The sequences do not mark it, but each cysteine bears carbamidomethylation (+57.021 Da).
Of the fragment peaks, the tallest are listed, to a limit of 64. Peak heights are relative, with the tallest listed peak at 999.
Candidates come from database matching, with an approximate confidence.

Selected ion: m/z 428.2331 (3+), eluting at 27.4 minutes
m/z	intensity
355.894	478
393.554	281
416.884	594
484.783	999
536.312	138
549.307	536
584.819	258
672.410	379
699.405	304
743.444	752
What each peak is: y4 = 536.312, y7²⁺ +YRL = 484.783, y8²⁺ +E = 549.307, y9²⁺ +A = 584.819
Proposed peptide: NAEYRLFLEK
Confidence: strong
Molecular formula: C59H91N15O17; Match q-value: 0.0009; Precursor neutral mass: 1281.677 Da

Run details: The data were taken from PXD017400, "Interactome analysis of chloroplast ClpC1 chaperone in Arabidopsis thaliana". Sample source (organism): Arabidopsis thaliana. Recorded for this sample: material: rosette leaf, StrepTactin affinity eluate. Protease: trypsin. The mass spectrometer was Q Exactive.